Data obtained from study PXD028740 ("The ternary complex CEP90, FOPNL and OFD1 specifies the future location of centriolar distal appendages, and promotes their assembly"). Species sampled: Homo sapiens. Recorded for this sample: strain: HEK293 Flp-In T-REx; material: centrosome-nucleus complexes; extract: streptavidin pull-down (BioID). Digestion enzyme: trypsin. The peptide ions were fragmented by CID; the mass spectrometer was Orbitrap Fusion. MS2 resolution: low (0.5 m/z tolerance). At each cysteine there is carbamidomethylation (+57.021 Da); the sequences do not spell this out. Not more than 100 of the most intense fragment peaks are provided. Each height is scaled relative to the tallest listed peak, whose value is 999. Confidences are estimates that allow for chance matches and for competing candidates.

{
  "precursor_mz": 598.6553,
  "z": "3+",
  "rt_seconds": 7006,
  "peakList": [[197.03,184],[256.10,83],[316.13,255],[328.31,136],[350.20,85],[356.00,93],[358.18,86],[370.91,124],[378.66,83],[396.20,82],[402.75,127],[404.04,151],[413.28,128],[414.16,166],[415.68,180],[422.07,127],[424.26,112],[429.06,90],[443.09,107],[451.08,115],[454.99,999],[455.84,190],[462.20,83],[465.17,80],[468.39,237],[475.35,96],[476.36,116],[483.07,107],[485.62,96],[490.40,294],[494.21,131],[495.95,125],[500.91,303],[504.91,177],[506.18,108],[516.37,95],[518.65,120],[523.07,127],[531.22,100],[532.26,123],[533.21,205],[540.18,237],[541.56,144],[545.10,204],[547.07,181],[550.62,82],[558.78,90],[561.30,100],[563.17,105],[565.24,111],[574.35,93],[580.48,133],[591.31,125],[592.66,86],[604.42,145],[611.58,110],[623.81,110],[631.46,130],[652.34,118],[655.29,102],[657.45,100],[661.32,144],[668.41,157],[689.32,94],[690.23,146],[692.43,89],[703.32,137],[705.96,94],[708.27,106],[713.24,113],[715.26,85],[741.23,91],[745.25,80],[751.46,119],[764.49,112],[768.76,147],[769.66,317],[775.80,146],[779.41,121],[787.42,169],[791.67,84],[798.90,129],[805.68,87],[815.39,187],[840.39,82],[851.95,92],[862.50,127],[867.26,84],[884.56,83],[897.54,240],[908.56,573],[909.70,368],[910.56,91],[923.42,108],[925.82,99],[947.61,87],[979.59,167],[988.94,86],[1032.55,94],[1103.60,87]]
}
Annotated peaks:
591.31  y5
908.56  y8 +PGY
454.99  y8^2
979.59  y9 +A
490.40  y9^2
547.07  y10^2 +I
316.13  b3 +AFP
516.37  b5 +VT
815.39  b8 +DAI
909.70  y8 M+1
Putative IDs:
1) AFPVTDAIAPGYSMIIK [high]
Modified residues: none; Molecular formula: C84H132N18O23S; Calculated mass: 1792.9433 Da; Backbone bonds with an ion: 6 of 16; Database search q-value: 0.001; Organism: Homo sapiens; Observed mass: 1792.944 Da; Specificity: one end was not made by the enzyme